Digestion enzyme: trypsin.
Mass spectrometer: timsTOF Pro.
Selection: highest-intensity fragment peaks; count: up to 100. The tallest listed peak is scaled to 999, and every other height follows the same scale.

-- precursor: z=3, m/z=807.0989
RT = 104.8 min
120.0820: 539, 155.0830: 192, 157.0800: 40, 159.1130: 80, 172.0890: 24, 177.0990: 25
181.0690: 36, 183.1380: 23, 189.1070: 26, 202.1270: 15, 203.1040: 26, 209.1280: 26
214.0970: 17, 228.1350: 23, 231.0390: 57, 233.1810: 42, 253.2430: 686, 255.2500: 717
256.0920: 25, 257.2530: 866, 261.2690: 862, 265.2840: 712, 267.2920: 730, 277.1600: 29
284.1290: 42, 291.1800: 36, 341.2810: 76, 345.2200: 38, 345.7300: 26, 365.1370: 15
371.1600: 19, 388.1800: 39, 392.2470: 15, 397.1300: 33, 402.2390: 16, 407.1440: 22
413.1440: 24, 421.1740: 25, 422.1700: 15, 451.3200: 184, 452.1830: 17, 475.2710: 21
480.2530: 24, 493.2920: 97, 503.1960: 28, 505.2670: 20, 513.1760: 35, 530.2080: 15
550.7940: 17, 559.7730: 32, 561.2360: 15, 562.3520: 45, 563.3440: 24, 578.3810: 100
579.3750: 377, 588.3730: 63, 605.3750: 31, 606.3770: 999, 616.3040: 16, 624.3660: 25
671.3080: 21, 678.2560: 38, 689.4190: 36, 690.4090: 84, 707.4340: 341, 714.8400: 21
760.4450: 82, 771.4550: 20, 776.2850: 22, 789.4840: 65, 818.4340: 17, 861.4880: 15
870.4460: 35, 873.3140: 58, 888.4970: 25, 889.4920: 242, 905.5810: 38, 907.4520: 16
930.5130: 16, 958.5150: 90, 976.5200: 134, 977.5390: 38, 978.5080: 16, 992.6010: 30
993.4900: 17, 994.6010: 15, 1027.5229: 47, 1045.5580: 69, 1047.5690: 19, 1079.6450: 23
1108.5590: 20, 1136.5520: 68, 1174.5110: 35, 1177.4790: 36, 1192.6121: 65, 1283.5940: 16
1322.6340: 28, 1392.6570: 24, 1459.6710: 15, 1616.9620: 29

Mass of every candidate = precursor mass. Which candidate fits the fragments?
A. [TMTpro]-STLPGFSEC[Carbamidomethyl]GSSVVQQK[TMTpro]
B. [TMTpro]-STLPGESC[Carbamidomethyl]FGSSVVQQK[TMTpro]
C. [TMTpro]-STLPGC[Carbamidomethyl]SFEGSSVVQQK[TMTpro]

Candidate B, [TMTpro]-STLPGESC[Carbamidomethyl]FGSSVVQQK[TMTpro]. The b and y ion matches total 11 for A, 14 for B and 11 for C.

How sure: very strong, 99%
Assigned peaks: immonium F at 120.0820 | b1 at 392.2470 | y1 at 451.3200 | b2 at 493.2920 | y2-NH3 at 562.3520 | a3 at 578.3810 | y2 at 579.3750 | b3-H2O at 588.3730 | b3 at 606.3770 | int PGESC[Carbamidomethyl]F at 678.2560 | y3-H2O at 689.4190 | y3-NH3 at 690.4090 | y3 at 707.4340 | b5 at 760.4450 | y4-NH3 at 789.4840 | b6 at 889.4920 | y5 at 905.5810 | y14 2+ at 907.4520 | b7-H2O at 958.5150 | b7 at 976.5200 | y6 at 992.6010 | y7 at 1079.6450 | a8 at 1108.5590 | b8 at 1136.5520 | b10-H2O at 1322.6340